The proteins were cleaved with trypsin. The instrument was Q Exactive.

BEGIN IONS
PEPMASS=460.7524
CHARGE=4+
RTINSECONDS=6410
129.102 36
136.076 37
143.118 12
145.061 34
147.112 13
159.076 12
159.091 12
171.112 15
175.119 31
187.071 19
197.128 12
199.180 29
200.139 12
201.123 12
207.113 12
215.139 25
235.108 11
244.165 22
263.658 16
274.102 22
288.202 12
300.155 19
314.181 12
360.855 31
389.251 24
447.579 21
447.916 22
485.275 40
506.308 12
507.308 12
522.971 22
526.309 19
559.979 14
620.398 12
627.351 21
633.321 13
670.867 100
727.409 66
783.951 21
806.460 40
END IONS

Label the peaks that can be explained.
145.061 (b2) | 159.076 (internal GE-28) | 175.119 (y1) | 187.071 (internal GE) | 197.128 (internal LT-18) | 201.123 (internal IS) | 215.139 (internal LT) | 263.658 (y4^2) | 274.102 (b3) | 300.155 (internal GEL) | 314.181 (y5^2) | 389.251 (y3) | 447.579 (y11^3) | 447.916 (y11^3 iso1) | 485.275 (y12^3) | 522.971 (y13^3) | 526.309 (y4) | 627.351 (y5) | 670.867 (y11^2) | 727.409 (y12^2) | 783.951 (y13^2)

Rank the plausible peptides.
SGELISLREEVTHLTR (confidence 0.99)

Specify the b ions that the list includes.
b2 and b3.

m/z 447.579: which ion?
m/z 447.579 is labelled y11^3, which refers to the last 11 residues (SLREEVTHLTR), charge 3+.